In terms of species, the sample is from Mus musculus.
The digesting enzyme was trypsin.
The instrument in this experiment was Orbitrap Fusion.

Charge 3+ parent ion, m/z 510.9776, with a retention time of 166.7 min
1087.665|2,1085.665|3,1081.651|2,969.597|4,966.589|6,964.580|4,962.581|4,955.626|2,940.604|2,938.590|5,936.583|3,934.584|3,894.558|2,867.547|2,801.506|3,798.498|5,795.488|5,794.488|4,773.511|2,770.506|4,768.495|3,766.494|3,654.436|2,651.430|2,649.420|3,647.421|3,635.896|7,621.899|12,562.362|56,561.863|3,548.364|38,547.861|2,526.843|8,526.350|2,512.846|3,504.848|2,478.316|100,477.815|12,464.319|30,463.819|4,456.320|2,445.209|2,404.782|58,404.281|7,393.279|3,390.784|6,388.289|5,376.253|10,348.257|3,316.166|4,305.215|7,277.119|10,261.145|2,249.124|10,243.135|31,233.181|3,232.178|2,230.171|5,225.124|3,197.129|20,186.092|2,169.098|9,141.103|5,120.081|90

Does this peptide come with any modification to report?
Yes. Modification list: a TMTpro tag on the N-terminus and a TMTpro tag on K2.

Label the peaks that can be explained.
imm. F (120.081) | int(PA-CO) (141.103) | int(PA) (169.098) | y2-H2O (243.135) | int(FE-CO) (249.124) | y2 (261.145) | int(FE) (277.119) | tag ion (305.215) | int(FPA) (316.166) | a1 (348.257) | b1 (376.253) | b2(2+) (404.782) | int(PAFE) (445.209) | b3(2+) (478.316) | b4(2+) (526.843) | b5(2+) (562.362) | b6(2+) (635.896) | b3 (955.626)

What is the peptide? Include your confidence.
[TMTpro]-AK[TMTpro]FPAFEL
How sure: 99%
Lower-ranked matches: none found